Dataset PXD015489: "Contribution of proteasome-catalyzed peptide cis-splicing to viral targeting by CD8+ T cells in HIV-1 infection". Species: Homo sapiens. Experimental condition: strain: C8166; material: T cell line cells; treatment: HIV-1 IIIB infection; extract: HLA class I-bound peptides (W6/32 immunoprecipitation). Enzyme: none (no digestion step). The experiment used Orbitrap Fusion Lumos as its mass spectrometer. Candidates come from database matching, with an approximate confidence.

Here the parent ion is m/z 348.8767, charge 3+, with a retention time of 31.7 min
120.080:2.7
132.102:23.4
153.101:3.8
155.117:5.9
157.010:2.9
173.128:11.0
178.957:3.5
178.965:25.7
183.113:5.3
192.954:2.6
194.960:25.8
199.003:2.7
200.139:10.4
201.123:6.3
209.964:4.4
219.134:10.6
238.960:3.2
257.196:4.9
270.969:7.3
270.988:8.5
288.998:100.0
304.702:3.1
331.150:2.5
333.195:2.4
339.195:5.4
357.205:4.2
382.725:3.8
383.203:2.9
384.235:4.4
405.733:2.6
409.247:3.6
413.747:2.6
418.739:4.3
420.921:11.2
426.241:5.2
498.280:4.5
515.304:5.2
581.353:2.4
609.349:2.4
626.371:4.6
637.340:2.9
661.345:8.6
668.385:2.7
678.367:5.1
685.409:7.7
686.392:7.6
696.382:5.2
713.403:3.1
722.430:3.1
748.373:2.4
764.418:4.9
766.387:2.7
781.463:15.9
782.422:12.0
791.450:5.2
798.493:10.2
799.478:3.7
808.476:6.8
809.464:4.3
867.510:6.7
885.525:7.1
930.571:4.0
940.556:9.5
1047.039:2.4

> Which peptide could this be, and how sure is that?
- NLRNKSLSL: 0.99

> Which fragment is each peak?
132.102 is y1, 219.134 is y2, 409.247 is y7²⁺, 930.571 is y8, 384.235 is b3, 498.280 is b4, 626.371 is b5, 713.403 is b6, 357.205 is b6²⁺, 413.747 is b7²⁺, 201.123 is y2-H2O, 799.478 is y7-H2O, 609.349 is b5-NH3, 696.382 is b6-NH3, 808.476 is b7-H2O, 809.464 is b7-NH3, 200.139 is a2, 685.409 is a6

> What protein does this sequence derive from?
Uncharacterized protein C2orf78 (C2orf78, A6NCI8), residues 417 to 425.